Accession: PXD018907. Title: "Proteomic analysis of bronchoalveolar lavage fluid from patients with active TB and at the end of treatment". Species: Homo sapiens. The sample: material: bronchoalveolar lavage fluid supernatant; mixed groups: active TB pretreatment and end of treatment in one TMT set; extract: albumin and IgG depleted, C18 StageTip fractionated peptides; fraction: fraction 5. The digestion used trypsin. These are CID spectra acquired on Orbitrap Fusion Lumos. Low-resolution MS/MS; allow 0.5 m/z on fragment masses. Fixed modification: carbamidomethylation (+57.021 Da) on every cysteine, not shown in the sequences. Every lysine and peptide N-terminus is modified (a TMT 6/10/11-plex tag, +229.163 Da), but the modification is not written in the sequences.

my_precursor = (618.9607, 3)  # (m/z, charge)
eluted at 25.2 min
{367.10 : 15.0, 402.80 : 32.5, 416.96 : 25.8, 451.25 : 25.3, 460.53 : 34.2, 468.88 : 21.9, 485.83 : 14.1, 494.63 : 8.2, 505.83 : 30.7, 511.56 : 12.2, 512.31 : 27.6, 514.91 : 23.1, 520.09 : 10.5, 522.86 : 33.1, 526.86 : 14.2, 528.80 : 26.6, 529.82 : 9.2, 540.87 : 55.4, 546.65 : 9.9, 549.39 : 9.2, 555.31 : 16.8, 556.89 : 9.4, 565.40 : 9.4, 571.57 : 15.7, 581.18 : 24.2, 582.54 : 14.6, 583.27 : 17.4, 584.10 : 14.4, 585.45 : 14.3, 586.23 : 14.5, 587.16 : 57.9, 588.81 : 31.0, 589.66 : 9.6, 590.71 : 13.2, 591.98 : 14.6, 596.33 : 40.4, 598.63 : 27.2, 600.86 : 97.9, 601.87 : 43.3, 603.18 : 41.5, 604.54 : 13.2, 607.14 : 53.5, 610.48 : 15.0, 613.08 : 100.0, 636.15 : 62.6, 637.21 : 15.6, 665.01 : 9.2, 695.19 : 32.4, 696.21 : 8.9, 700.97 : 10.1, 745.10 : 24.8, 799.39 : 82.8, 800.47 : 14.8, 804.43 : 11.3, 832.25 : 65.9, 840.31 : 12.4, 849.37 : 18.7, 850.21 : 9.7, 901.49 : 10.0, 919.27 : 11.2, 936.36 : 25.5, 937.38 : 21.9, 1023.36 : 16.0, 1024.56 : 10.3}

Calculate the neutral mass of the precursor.
From (m/z − 1.00728) × 3 we get 1853.860 Da.

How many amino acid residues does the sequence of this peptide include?
13 residues long.

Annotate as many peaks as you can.
636.15 is y(5) | 799.39 is y(6) | 936.36 is y(7) | 468.88 is y(7)++ | 1023.36 is y(8) | 512.31 is y(8)++ | 581.18 is y(9)++ | 367.10 is b(1) | 695.19 is b(4) | 832.25 is b(5) | 919.27 is b(6) | 460.53 is b(6)++ | 528.80 is b(7)++ | 451.25 is b(6)-H2O++ | 596.33 is a(3) | 613.08 is precursor-H2O+++ | 637.21 is y(5) 13C | 696.21 is b(4) 13C | 800.47 is y(6) 13C

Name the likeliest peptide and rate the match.
HCPAHSHYSICTR
Posterior probability: 99%

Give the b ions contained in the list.
b1, b4, b5, b6 and b7.